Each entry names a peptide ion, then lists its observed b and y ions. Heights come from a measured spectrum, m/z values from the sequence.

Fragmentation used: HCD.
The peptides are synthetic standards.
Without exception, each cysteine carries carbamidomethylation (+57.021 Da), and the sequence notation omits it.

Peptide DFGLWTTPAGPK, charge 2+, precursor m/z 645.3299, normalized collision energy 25
244.166:2 (y2)
263.103:23 (b2)
301.187:3 (y3)
320.124:100 (b3)
429.229:9 (y8++)
433.208:32 (b4)
469.277:16 (y5)
485.771:2 (y9++)
514.282:1 (y10++)
570.325:18 (y6)
619.287:13 (b5)
671.372:65 (y7)
720.335:3 (b6)
857.452:96 (y8)
970.536:5 (y9)
1027.557:17 (y10)

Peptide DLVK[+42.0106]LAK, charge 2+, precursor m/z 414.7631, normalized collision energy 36
147.113:38 (y1)
218.150:63 (y2)
229.118:48 (b2)
300.708:4 (y5++)
328.187:4 (b3)
331.234:71 (y3)
498.292:2 (b4)
501.340:100 (y4)
600.408:84 (y5)
713.492:1 (y6)

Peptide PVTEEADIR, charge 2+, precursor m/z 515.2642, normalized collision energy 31
175.119:21 (y1)
197.128:41 (b2)
288.203:67 (y2)
298.176:9 (b3)
403.230:3 (y3)
417.204:2 (y7++)
427.219:6 (b4)
474.267:8 (y4)
556.261:2 (b5)
603.310:12 (y5)
732.352:14 (y6)
742.325:9 (b7)
833.400:100 (y7)
932.468:20 (y8)

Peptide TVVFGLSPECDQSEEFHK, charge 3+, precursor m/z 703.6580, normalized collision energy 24
147.113:11 (y1)
201.123:100 (b2)
284.172:4 (y2)
300.192:32 (b3)
431.240:5 (y3)
447.260:6 (b4)
504.282:5 (b5)
560.283:3 (y4)
703.288:26 (y11++)
746.804:53 (y12++)
776.357:5 (y6)
803.346:11 (y13++)
831.857:69 (y14++)
904.416:4 (y7)
905.391:94 (y15++)
954.925:79 (y16++)
1004.459:3 (y17++)
1179.474:4 (y9)
1405.569:20 (y11)
1492.601:3 (y12)

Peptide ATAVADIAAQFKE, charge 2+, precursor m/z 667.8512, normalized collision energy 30
148.060:3 (y1)
173.092:30 (b2)
244.129:31 (b3)
276.155:20 (y2)
343.198:39 (b4)
414.235:14 (b5)
423.224:27 (y3)
551.282:19 (y4)
622.320:36 (y5)
642.346:11 (b7)
693.357:44 (y6)
713.383:8 (b8)
784.420:3 (b9)
806.441:25 (y7)
921.468:50 (y8)
992.505:100 (y9)
1091.573:27 (y10)
1162.610:22 (y11)